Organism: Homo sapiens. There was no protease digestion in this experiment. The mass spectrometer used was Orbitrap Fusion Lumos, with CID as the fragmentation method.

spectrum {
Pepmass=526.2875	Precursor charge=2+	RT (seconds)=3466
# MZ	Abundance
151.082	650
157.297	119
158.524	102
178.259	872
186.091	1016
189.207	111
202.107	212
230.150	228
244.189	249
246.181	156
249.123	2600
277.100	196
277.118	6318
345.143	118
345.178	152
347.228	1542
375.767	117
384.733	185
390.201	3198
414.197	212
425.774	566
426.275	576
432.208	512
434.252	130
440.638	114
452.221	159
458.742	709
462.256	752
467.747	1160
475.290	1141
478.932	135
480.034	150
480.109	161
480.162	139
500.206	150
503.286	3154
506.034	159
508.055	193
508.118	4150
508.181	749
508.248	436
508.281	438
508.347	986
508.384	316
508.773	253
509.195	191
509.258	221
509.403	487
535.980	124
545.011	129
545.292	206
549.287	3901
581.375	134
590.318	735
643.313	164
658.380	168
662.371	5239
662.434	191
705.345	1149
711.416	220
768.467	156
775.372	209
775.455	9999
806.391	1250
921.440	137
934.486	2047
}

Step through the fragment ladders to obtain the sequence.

Precursor (2+) at m/z 526.2875: neutral mass 1050.560 Da.

y fragments, read from the C-terminus, starting with one water and one proton (19.018):
y2 246.181: +227.163 = a gap that may be K + V (this step gives no order)
y3 347.228: +101.047 = T
y4 462.256: +115.028 = D
y5 549.287: +87.031 = S
y6 662.371: +113.084 = L/I
y7 775.455: +113.084 = L/I
Last y ion to MH+: 276.11 = a gap that may be E + F (this step gives no order)

Series: b; read from: N-terminus; start: a proton (1.007):
b2 277.118: +276.111 = a gap that may be E + F (this step gives no order)
b3 390.201: +113.083 = L/I
b4 503.286: +113.085 = L/I
b5 590.318: +87.032 = S
b6 705.345: +115.027 = D
b7 806.391: +101.046 = T
b8 934.486: +128.095 = K
The gap from the last b ion to the whole peptide (MH+, less water) is 99.07, which corresponds to V

Result: [276.111 Da]LLSDTKV, incomplete where a mass is shown. Read L as L or I.

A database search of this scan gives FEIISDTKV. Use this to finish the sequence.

276.111 Da is FE, whose residues add up to 276.111.
Peptide mass: 1050.560 Da (calculated).

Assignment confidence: very strong, 99%
Identified fragments:
230.150,internal-TK
246.181,y2
249.123,a2
277.118,b2
345.178,internal-DTK
347.228,y3
390.201,b3
432.208,internal-SDTK
458.742,b8-H2O 2+
462.256,y4
467.747,b8 2+
475.290,a4
503.286,b4
549.287,y5
590.318,b5
662.371,y6
705.345,b6
775.455,y7
806.391,b7
934.486,b8